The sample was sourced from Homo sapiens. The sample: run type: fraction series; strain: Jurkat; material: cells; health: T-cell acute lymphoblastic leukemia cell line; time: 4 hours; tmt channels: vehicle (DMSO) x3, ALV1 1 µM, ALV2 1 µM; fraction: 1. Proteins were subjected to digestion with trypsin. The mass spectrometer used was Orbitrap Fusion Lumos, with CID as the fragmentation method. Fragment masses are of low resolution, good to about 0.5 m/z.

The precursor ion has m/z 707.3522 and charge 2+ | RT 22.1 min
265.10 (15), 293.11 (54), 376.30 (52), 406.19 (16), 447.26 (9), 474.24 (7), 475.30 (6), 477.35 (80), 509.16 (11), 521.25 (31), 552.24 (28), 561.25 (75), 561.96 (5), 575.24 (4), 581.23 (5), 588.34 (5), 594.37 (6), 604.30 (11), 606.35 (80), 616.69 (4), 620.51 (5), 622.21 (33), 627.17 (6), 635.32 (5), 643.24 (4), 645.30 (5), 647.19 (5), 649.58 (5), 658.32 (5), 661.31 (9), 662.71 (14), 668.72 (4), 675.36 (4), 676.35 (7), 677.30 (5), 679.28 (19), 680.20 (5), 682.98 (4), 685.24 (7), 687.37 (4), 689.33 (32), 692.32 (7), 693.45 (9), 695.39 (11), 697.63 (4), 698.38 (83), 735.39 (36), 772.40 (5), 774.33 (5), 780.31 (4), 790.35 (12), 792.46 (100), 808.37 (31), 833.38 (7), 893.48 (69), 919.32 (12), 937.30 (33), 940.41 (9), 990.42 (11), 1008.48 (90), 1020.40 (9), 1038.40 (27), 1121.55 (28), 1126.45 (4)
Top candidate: YEIDTGEETK[+229.1629]
P(correct): 99%
Runners-up: none in contention
Monoisotopic mass: 1412.6874 Da | Intensity explained: 83% | Source protein: Heat shock 70 kDa protein 14 (HSPA14, Q0VDF9) | Species: Homo sapiens
Peak identities: 265.10: a2 | 293.11: b2 | 376.30: y1 | 406.19: b3 | 447.26: y6^2 | 477.35: y2 | 521.25: b4 | 552.24: y8-18^2 | 561.25: y8^2 | 588.34: y3-18 | 594.37: a5 | 604.30: b5-18 | 606.35: y3 | 622.21: b5 | 661.31: b6-18 | 679.28: b6 | 680.20: b6 iso1 | 698.38: precursor-18^2 | 735.39: y4 | 774.33: y5-18 | 780.31: a7 | 790.35: b7-18 | 792.46: y5 | 808.37: b7 | 893.48: y6 | 919.32: b8-18 | 937.30: b8 | 990.42: y7-18 | 1008.48: y7 | 1020.40: b9-18 | 1038.40: b9 | 1121.55: y8